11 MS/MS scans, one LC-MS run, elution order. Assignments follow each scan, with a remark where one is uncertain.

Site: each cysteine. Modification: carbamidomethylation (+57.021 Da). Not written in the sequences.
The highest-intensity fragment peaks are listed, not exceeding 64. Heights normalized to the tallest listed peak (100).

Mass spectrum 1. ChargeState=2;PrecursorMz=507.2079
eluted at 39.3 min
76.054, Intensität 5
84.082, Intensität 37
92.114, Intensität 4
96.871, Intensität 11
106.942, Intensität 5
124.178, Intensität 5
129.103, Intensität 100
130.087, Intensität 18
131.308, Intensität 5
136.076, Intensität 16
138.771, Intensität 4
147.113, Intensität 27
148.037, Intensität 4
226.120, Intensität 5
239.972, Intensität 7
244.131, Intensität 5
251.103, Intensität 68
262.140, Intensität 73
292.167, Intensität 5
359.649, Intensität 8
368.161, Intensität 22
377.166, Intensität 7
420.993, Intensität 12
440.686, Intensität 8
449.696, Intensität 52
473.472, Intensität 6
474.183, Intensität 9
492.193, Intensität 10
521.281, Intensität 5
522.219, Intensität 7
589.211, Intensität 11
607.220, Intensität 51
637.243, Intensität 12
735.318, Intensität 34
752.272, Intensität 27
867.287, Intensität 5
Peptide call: QEYSEDDK
Certainty: 90%
Runners-up: none found
Elemental formula: C41H60N10O20 | Cleavages seen: 3 of 7 | Species: Saccharomyces cerevisiae | Order taken from the database: Q1-E5
Ions assigned: y1-H2O+ at 129.103 | y2+ at 262.140 | Imm-K-NH3 at 84.082 | y1+ at 147.113 | b6+ at 752.272 | y1-NH3+ at 130.087 | Imm-Y at 136.076 | b5+ at 637.243 | y3+ at 377.166 | y2-H2O+ at 244.131 | b7+ at 867.287

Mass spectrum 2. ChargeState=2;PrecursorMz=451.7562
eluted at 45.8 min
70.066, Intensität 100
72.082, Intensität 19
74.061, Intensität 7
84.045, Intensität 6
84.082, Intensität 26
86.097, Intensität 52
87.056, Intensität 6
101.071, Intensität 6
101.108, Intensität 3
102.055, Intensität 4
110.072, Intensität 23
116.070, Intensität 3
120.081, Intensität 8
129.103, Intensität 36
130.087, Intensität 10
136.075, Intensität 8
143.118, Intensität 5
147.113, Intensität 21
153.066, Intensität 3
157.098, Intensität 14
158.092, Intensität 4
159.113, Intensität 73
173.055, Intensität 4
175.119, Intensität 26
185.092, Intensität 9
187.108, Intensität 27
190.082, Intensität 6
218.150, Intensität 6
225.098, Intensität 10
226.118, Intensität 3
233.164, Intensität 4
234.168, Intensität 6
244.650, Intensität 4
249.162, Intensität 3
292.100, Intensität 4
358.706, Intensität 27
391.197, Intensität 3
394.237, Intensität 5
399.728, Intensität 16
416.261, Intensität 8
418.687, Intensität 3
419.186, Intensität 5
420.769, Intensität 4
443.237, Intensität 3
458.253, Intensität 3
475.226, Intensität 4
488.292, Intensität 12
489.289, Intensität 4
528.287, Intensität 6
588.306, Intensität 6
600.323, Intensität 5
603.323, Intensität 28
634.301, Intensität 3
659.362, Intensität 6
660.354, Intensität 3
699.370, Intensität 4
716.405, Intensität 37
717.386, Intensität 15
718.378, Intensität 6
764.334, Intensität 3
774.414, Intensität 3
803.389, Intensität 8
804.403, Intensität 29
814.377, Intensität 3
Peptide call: SVIDNARK
Certainty: 95%
Runners-up: none found
Elemental formula: C37H67N13O13 | Cleavages seen: 4 of 7 | Species: Saccharomyces cerevisiae | Order taken from the database: S1-V2, N5-R7
Ions assigned: a2+ at 159.113 | Imm-L/I at 86.097 | y6+ at 716.405 | y1-H2O+ at 129.103 | y5+ at 603.323 | b2+ at 187.108 | y6++ at 358.706 | Imm-K-NH3 at 84.082 | y1+ at 147.113 | Imm-V at 72.082 | y7-NH3++ at 399.728 | y4+ at 488.292 | y1-NH3+ at 130.087 | Imm-N at 87.056 | y4++ at 244.650 | Imm-K at 101.108

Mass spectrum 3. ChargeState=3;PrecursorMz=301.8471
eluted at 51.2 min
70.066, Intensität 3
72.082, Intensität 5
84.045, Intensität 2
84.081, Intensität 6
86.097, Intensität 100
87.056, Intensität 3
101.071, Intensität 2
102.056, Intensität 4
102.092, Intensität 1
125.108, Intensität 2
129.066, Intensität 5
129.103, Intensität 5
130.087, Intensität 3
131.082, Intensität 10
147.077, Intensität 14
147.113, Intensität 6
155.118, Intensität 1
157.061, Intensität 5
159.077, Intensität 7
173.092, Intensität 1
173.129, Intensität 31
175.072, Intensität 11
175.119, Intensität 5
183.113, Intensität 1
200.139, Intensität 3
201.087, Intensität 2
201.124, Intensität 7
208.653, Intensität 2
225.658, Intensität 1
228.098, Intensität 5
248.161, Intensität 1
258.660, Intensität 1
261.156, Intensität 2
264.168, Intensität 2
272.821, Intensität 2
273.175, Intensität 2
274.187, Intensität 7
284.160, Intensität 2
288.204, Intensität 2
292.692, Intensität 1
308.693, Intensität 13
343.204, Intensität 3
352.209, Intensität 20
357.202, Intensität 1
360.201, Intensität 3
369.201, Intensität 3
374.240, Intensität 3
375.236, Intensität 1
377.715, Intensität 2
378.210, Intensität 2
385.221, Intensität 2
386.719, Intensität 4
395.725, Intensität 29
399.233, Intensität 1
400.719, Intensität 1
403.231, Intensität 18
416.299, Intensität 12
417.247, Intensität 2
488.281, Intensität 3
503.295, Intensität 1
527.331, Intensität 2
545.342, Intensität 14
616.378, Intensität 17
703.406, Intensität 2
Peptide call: LSSAELRK
Certainty: 99%
Runners-up: none found
Elemental formula: C38H70N12O13 | Cleavages seen: 6 of 7 | Order taken from the database: L6-R7
Ions assigned: Imm-L/I at 86.097 | a2+ at 173.129 | y7++ at 395.725 | y6++ at 352.209 | y5+ at 616.378 | y4+ at 545.342 | internal SS-CO at 147.077 | y5++ at 308.693 | y3+ at 416.299 | internal SS at 175.072 | internal SA-CO at 131.082 | b2+ at 201.124 | internal SA at 159.077 | Imm-K-NH3 at 84.081 | y1+ at 147.113 | y1-H2O+ at 129.103 | internal SS-H2O at 157.061 | Imm-E at 102.056 | y7-H2O++ at 386.719 | y1-NH3+ at 130.087 | y3-NH3++ at 200.139 | y6-H2O++ at 343.204 | y4-H2O++ at 264.168 | y6+ at 703.406 | y4-H2O+ at 527.331 | internal AE at 201.087 | y3++ at 208.653 | y4++ at 273.175 | Imm-E-H2O at 84.045 | b2-H2O+ at 183.113 | internal AE-CO at 173.092 | internal ELR at 399.233

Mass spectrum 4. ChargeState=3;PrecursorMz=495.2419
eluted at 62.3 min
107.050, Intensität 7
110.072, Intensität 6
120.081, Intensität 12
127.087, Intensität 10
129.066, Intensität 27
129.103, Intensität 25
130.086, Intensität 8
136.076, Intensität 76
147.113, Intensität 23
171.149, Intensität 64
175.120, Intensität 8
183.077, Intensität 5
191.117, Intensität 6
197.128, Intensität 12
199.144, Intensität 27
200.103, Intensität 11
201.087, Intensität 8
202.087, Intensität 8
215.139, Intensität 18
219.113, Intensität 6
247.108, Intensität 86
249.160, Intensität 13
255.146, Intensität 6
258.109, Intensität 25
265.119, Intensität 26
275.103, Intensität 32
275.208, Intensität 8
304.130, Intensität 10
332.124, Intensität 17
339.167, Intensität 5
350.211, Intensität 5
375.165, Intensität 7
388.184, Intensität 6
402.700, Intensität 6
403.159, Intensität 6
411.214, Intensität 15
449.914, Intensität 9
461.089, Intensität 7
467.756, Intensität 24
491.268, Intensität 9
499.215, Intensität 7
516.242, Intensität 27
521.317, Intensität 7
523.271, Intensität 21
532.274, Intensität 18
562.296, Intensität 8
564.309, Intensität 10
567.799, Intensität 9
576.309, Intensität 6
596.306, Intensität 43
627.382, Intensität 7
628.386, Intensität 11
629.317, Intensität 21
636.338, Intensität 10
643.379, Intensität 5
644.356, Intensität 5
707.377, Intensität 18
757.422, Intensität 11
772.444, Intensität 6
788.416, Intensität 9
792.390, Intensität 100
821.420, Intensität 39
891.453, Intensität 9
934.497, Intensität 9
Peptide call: EYGAEINADM(ox)VKK
Certainty: 99%
Runners-up: none found
Elemental formula: C63H102N16O23S | Cleavages seen: 10 of 12 | Species: Saccharomyces cerevisiae | Order taken from the database: E1-Y2, M10-V11
Ions assigned: Imm-Y at 136.076 | y11++ at 596.306 | y7+ at 821.420 | b2-H2O+ at 275.103 | a2+ at 265.119 | internal GAE at 258.109 | y1-H2O+ at 129.103 | y8++ at 467.756 | y1+ at 147.113 | y9-H2O++ at 523.271 | y6+ at 707.377 | y9++ at 532.274 | b3-H2O+ at 332.124 | y7++ at 411.214 | y7-CH4SO+ at 757.422 | y5+ at 636.338 | y11-CH4SO++ at 564.309 | y8+ at 934.497 | y10++ at 567.799 | y2+ at 275.208 | y1-NH3+ at 130.086 | y4+ at 521.317 | y7-NH3++ at 402.700 | b4-H2O+ at 403.159 | y6-CH4SO+ at 643.379

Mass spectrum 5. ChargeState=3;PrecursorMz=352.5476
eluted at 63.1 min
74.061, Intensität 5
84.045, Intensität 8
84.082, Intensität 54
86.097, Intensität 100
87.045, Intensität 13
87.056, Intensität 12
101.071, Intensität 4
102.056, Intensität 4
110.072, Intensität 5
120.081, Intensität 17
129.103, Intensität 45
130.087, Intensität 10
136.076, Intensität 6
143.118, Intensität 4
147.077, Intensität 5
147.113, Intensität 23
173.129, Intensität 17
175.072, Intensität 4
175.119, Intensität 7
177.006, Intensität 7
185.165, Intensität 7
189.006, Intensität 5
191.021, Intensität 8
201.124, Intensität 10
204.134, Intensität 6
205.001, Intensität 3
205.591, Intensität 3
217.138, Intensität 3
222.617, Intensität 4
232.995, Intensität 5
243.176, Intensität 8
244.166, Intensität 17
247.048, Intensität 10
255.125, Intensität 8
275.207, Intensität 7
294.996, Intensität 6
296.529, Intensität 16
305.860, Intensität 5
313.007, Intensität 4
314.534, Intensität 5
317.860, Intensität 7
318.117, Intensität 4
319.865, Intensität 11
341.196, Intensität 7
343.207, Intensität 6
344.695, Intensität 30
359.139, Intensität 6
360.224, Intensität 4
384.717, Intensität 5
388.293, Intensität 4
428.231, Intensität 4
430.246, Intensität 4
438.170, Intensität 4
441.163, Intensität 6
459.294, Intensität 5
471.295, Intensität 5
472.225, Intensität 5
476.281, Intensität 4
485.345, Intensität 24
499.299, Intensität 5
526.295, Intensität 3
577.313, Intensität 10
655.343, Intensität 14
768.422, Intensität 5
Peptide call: NPM(ox)IVPLKK
Certainty: 95%
Runners-up: none found
Elemental formula: C48H86N12O12S | Cleavages seen: 7 of 8 | Species: Saccharomyces cerevisiae | Order taken from the database: P2-M3
Ions assigned: Imm-L/I at 86.097 | Imm-K-NH3 at 84.082 | y1-H2O+ at 129.103 | y4+ at 485.345 | y1+ at 147.113 | a1+ at 87.056 | y1-NH3+ at 130.087 | y4++ at 243.176 | y2+ at 275.207 | b3+ at 359.139 | b4+ at 472.225 | y1++ at 74.061 | y8+++ at 314.534 | y8++ at 471.295 | y3+ at 388.293

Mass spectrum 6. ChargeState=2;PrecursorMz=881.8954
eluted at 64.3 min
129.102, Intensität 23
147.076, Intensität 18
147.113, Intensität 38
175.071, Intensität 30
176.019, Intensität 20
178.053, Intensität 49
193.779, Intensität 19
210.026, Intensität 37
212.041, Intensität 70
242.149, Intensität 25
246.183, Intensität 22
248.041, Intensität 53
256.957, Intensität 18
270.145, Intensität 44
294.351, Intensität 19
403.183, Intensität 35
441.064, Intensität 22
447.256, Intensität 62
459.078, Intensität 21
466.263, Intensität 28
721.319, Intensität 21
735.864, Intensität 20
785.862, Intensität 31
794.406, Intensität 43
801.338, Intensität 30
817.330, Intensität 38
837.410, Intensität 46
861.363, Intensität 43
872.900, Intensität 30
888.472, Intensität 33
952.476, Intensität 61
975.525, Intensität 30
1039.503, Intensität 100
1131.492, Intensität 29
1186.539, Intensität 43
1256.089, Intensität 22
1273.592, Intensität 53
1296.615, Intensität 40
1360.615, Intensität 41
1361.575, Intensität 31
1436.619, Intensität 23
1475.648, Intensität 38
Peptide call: SSLDSSM(ox)SASSM(ox)ISNVK
Certainty: 99%
Runners-up: none found
Elemental formula: C68H119N19O31S2 | Cleavages seen: 11 of 16 | Species: Saccharomyces cerevisiae | Order taken from the database: A9-S10, S11-I13, S14-N15
Ions assigned: y10+ at 1039.503 | y4+ at 447.256 | y9+ at 952.476 | y12+ at 1273.592 | b3-H2O+ at 270.145 | y11+ at 1186.539 | y7+ at 794.406 | y13+ at 1360.615 | y13-CH4SO+ at 1296.615 | y14+ at 1475.648 | y1+ at 147.113 | b4+ at 403.183 | y15-H2O++ at 785.862 | parent-H2O++ at 872.900 | b2+ at 175.071 | y1-H2O+ at 129.102 | y2+ at 246.183 | a2+ at 147.076

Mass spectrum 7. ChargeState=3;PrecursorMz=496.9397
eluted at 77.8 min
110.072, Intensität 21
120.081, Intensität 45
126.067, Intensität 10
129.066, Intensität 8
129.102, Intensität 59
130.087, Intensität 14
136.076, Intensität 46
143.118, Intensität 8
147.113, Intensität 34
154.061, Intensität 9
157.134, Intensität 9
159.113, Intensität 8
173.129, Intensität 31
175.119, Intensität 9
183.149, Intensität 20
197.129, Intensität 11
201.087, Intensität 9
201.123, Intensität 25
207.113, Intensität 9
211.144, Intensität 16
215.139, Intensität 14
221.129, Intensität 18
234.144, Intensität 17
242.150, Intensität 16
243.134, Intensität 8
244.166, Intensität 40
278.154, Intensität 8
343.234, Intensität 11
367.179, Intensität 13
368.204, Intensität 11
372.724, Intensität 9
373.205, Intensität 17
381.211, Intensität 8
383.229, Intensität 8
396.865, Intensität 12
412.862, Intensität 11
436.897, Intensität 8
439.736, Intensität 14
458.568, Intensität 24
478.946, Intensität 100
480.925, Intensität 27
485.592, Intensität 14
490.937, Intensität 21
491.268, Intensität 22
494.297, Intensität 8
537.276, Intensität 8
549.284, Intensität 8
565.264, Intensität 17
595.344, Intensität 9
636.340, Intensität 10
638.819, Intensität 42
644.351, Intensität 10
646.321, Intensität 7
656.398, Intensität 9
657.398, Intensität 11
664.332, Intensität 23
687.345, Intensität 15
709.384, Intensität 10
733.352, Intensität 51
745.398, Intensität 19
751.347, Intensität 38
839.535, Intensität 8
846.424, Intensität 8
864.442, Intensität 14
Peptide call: QKLHCLNTLFSK
Certainty: 99%
Runners-up: none found
Elemental formula: C66H109N19O18S | Cleavages seen: 6 of 11 | Species: Saccharomyces cerevisiae | Order taken from the database: Q1-L6
Ions assigned: y1-H2O+ at 129.102 | Imm-F at 120.081 | y1+ at 147.113 | parent-H2O+++ M+1 at 491.268 | Imm-H at 110.072 | parent-H2O+++ at 490.937 | y2+ at 234.144 | y1-NH3+ at 130.087 | y6+ at 709.384 | y5+ at 595.344 | y3+ at 381.211 | y4+ at 494.297

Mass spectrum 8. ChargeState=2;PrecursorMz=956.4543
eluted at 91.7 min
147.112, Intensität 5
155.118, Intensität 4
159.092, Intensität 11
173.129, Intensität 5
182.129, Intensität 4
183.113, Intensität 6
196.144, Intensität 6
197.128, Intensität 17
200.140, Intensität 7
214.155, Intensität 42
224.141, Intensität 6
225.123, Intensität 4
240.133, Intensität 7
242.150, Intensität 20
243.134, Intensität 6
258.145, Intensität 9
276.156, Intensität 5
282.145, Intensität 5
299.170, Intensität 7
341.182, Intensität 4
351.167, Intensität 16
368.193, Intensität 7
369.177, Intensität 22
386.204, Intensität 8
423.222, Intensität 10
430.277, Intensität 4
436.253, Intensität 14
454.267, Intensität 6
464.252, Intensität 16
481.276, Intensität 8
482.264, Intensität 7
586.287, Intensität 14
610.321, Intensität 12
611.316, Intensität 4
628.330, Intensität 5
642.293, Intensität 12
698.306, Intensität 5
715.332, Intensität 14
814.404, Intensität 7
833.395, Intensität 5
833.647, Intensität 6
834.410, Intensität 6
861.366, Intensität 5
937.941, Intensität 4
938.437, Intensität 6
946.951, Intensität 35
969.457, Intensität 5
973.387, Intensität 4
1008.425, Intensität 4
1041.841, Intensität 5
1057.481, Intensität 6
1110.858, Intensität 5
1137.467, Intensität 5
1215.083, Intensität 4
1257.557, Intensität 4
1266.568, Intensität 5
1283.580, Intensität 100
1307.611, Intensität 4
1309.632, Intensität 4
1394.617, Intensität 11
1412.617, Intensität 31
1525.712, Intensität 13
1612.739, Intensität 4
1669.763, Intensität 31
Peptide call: unknown

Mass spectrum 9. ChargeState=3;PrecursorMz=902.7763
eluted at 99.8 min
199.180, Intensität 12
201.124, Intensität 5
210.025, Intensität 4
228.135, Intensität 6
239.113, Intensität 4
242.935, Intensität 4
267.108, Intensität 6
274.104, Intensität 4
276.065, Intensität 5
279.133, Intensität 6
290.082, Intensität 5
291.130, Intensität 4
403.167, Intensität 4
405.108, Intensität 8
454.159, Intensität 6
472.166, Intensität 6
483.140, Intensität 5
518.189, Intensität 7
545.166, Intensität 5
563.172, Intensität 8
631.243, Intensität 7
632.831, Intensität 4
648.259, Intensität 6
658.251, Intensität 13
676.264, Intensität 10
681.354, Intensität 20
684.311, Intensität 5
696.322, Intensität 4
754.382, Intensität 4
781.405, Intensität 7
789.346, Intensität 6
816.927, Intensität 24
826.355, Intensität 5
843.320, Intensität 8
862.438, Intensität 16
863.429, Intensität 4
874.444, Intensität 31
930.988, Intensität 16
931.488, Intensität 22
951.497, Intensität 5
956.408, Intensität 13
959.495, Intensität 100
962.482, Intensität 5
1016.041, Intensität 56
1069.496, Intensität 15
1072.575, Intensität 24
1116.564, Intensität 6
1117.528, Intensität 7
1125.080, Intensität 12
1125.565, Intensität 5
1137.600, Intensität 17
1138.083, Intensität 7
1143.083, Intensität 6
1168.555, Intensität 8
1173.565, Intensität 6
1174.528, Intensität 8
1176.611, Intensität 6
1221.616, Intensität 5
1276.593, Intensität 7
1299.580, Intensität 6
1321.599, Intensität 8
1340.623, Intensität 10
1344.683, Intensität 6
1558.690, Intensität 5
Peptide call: SADCELLGIDATVPSGRPETYIWR
Certainty: 90%
Runners-up: none found
Elemental formula: C118H184N32O39S | Cleavages seen: 11 of 23 | Species: Saccharomyces cerevisiae | Order taken from the database: S1-D3, C4-E5, T12-V13, S15-I22, W23-R24
Ions assigned: y17++ at 959.495 | y18++ at 1016.041 | y15++ at 874.444 | y19++ at 1072.575 | y14++ at 816.927 | y16++ M+1 at 931.488 | y11++ at 681.354 | y16++ at 930.988 | b6-H2O+ at 658.251 | b6+ at 676.264 | b5+ at 563.172 | internal DCE at 405.108 | y13++ at 781.405 | internal DCEL at 518.189 | y11-NH3+ at 1344.683 | b7+ at 789.346 | b22++ at 1173.565 | internal DC at 276.065 | internal CE at 290.082 | internal TV at 201.124 | b5-H2O+ at 545.166 | internal CEL at 403.167 | b3+ at 274.104 | y10++ at 632.831

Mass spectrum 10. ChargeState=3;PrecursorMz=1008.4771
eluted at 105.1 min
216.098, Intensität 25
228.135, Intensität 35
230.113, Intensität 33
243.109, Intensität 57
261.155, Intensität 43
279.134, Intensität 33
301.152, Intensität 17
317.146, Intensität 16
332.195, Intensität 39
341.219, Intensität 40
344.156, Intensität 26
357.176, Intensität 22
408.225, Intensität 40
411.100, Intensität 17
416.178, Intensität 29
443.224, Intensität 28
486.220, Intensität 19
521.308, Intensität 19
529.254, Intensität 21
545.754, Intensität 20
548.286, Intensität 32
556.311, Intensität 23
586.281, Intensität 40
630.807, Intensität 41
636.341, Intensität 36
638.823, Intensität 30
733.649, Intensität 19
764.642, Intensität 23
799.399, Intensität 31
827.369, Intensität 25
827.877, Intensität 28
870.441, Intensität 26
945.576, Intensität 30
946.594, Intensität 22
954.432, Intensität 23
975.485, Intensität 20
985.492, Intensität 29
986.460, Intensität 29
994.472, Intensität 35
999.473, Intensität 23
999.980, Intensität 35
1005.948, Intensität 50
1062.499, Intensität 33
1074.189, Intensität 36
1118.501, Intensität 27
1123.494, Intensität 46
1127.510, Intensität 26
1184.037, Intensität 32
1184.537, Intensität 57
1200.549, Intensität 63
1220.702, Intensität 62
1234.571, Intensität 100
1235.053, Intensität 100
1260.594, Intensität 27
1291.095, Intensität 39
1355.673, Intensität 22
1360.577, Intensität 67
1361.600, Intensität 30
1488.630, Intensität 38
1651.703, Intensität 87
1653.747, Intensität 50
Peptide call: VTNQLTNEIDEISNTDIEAM(ox)LDHTYK
Certainty: 90%
Runners-up: none found
Elemental formula: C127H203N33O50S | Cleavages seen: 9 of 25 | Species: Saccharomyces cerevisiae | Order taken from the database: V1-Q4, N7-E8, D10-I12, S13-I17, A19-D22, H23-K26
Ions assigned: y21++ at 1234.571 | y20++ M+1 at 1184.537 | y17++ at 1005.948 | y14+ at 1653.747 | y9+ at 1123.494 | y22++ at 1291.095 | y8+ at 994.472 | y18++ at 1062.499 | y4+ at 548.286 | y20++ at 1184.037 | y14++ M+1 at 827.877 | b4+ at 443.224 | y19-NH3++ at 1118.501 | internal TNQ at 344.156 | y14++ at 827.369 | b5+ at 556.311 | internal NEI at 357.176

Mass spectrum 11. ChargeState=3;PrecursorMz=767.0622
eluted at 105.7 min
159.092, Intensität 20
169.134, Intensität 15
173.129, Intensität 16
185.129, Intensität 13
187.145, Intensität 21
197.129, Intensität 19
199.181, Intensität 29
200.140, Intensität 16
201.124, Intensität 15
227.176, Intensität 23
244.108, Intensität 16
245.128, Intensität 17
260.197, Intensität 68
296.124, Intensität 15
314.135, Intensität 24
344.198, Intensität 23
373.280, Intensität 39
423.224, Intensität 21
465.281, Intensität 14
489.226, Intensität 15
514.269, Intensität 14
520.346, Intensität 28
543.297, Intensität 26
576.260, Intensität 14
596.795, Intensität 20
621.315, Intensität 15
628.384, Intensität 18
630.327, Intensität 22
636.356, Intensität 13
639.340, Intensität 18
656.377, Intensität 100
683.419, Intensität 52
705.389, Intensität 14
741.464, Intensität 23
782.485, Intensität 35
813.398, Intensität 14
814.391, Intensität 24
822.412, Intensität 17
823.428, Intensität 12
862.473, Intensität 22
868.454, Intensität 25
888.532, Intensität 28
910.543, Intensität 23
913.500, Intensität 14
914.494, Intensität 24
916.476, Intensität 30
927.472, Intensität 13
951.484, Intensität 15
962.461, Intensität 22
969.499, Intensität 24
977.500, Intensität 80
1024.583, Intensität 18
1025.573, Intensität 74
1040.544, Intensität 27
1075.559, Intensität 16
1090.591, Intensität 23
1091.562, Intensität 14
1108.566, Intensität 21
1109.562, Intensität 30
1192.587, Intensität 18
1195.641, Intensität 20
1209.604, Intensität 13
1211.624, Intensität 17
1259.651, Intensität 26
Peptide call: KWDLLPDTASM(ox)DQVYFILK
Certainty: 99%
Runners-up: none found
Elemental formula: C107H163N23O31S | Cleavages seen: 12 of 18 | Species: Saccharomyces cerevisiae | Order taken from the database: K1-L4, P6-D7, S10-M11, L18-K19
Ions assigned: b5+ at 656.377 | y8+ at 1025.573 | y2+ at 260.197 | y5+ at 683.419 | y3+ at 373.280 | y6+ at 782.485 | b10-H2O+ at 1109.562 | internal LL-CO at 199.181 | y4+ at 520.346 | b9+ at 1040.544 | y10+ at 1259.651 | b4+ at 543.297 | b7+ at 868.454 | internal PDT at 314.135 | b8+ at 969.499 | internal LL at 227.176 | y7+ at 910.543 | y10++ at 630.327 | y3++ at 187.145 | Imm-W at 159.092 | y10-CH4SO+ at 1195.641 | a5+ at 628.384 | b5-NH3+ at 639.340 | y14++ at 822.412 | y10-H2O++ at 621.315 | internal PDT-H2O at 296.124 | b8-H2O+ at 951.484 | y14-H2O++ at 813.398

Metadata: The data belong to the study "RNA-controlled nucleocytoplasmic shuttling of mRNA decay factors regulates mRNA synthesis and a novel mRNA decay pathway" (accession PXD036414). The sample was taken from Saccharomyces cerevisiae. Conditions of this sample: treatment: anti-FLAG pull-down (bait Xrn1-FLAG); extract: SDS-PAGE in-gel tryptic digest. The protease used was trypsin. Fragmentation by HCD; spectra measured on Q Exactive.